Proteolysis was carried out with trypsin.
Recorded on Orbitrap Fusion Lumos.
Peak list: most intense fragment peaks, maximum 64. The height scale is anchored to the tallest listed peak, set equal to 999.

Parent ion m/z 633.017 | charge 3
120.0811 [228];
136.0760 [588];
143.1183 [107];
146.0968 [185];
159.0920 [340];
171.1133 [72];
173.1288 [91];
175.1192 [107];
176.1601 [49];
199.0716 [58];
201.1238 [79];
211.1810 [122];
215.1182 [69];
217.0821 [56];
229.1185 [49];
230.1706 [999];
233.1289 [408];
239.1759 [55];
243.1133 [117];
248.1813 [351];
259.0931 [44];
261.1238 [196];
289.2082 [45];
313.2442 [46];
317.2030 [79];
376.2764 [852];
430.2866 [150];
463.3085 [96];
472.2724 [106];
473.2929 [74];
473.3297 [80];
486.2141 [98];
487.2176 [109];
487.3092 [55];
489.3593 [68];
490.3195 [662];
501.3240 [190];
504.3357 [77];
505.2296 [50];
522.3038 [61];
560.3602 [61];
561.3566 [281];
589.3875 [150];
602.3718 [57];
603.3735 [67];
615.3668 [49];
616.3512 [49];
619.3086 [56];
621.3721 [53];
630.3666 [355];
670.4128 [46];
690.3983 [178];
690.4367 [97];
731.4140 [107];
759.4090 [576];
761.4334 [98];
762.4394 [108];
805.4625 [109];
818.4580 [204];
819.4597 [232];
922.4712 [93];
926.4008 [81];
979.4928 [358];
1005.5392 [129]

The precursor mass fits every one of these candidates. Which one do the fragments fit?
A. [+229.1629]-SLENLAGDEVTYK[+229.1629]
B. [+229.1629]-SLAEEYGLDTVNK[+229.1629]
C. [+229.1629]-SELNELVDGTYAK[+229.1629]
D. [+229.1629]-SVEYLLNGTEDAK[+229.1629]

Which one? B, [+229.1629]-SLAEEYGLDTVNK[+229.1629]. Matched b and y ions per candidate: 3 for A, 12 for B, 2 for C and 2 for D.

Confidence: very strong
Marked peaks:
230.17  cleaved tag
376.28  y1
490.32  y2
136.08  Y immonium
759.41  b5
979.49  b7
630.37  b4
501.32  b3
589.39  y3
430.29  b2
805.46  y5
143.12  internal GL-CO
731.41  a5
690.44  y4
922.47  b6
173.13  internal TV-CO
473.33  a3
201.12  internal TV
317.20  b1
473.29  y2-NH3
171.11  internal GL
199.07  internal DT-H2O
602.37  a4
217.08  internal DT
229.12  internal LD
289.21  a1
259.09  internal EE